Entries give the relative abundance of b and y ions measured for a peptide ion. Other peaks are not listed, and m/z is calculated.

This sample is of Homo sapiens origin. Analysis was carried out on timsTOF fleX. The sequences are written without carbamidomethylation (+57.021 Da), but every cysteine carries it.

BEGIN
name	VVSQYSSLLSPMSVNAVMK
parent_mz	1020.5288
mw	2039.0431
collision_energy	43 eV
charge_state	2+
|| m/z || Relative intensity || annotation ||
|| 664.330 || 49 || b6+ ||
|| 864.446 || 57 || b8+ ||
|| 879.443 || 27 || y8+ ||
|| 976.495 || 86 || y9+ ||
|| 977.530 || 100 || b9+ ||
|| 1063.527 || 80 || y10+ ||
|| 1064.562 || 25 || b10+ ||
|| 1176.612 || 12 || y11+ ||
END

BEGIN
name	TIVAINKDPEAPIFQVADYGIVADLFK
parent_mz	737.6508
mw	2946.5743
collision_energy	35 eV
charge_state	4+
|| m/z || Relative intensity || annotation ||
|| 805.482 || 43 || y7+ ||
|| 855.493 || 12 || b8+ ||
|| 862.503 || 15 || y8+ ||
|| 898.485 || 11 || y16++ ||
|| 904.501 || 85 || b17++ ||
|| 934.004 || 64 || y17++ ||
|| 952.546 || 51 || b9+ ||
|| 1025.567 || 64 || y9+ ||
|| 1043.546 || 40 || b19++ ||
|| 1081.589 || 11 || b10+ ||
|| 1140.594 || 16 || y10+ ||
|| 1152.626 || 100 || b11+ ||
|| 1211.631 || 39 || y11+ ||
|| 1213.652 || 30 || b23++ ||
END

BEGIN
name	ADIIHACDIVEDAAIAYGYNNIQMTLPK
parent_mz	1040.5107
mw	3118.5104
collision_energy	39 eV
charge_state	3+
|| m/z || Relative intensity || annotation ||
|| 712.330 || 79 || b13++ ||
|| 781.366 || 19 || b7+ ||
|| 804.390 || 56 || b15++ ||
|| 839.909 || 50 || b16++ ||
|| 921.441 || 84 || b17++ ||
|| 944.523 || 16 || y8+ ||
|| 949.951 || 100 || b18++ ||
|| 1009.477 || 34 || b9+ ||
|| 1031.483 || 18 || b19++ ||
|| 1058.566 || 56 || y9+ ||
|| 1088.504 || 82 || b20++ ||
END

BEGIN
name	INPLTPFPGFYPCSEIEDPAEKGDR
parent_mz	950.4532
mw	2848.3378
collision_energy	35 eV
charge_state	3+
|| m/z || Relative intensity || annotation ||
|| 783.440 || 45 || b7+ ||
|| 880.493 || 22 || b8+ ||
|| 887.422 || 98 || y8+ ||
|| 956.923 || 100 || y16++ ||
|| 1016.464 || 59 || y9+ ||
|| 1033.960 || 51 || y18++ ||
|| 1156.020 || 78 || y20++ ||
|| 1247.646 || 43 || b11+ ||
END

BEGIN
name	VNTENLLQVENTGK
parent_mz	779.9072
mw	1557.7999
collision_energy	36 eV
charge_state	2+
|| m/z || Relative intensity || annotation ||
|| 775.394 || 7 || y7+ ||
|| 784.420 || 30 || b7+ ||
|| 888.479 || 41 || y8+ ||
|| 912.479 || 51 || b8+ ||
|| 1001.563 || 100 || y9+ ||
|| 1011.547 || 82 || b9+ ||
|| 1115.605 || 26 || y10+ ||
|| 1140.589 || 57 || b10+ ||
|| 1244.648 || 46 || y11+ ||
END

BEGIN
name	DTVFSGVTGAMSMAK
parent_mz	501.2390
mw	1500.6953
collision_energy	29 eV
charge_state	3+
|| m/z || Relative intensity || annotation ||
|| 796.369 || 20 || y8+ ||
|| 864.410 || 100 || b9+ ||
|| 895.438 || 100 || y9+ ||
|| 952.459 || 50 || y10+ ||
|| 1039.491 || 91 || y11+ ||
END

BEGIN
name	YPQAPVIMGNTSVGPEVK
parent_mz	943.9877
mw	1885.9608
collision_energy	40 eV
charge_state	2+
|| m/z || Relative intensity || annotation ||
|| 900.465 || 100 || b8+ ||
|| 930.489 || 59 || y9+ ||
|| 1071.529 || 49 || b10+ ||
|| 1118.551 || 59 || y11+ ||
|| 1231.635 || 20 || y12+ ||
END

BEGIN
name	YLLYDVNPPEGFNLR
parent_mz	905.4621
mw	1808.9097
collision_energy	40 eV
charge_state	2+
|| m/z || Relative intensity || annotation ||
|| 832.431 || 100 || y7+ ||
|| 881.440 || 64 || b7+ ||
|| 929.484 || 64 || y8+ ||
|| 978.493 || 19 || b8+ ||
|| 1043.527 || 45 || y9+ ||
END

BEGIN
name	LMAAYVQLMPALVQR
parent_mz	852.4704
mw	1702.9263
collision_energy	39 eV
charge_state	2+
|| m/z || Relative intensity || annotation ||
|| 683.420 || 38 || y6+ ||
|| 890.480 || 72 || b8+ ||
|| 927.544 || 90 || y8+ ||
|| 1021.521 || 64 || b9+ ||
|| 1055.603 || 100 || y9+ ||
|| 1154.671 || 64 || y10+ ||
END

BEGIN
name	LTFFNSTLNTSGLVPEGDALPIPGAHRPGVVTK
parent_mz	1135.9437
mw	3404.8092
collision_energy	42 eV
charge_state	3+
|| m/z || Relative intensity || annotation ||
|| 956.026 || 100 || y19++ ||
|| 964.569 || 33 || y9+ ||
|| 1090.613 || 63 || y22++ ||
|| 1118.643 || 84 || y11+ ||
END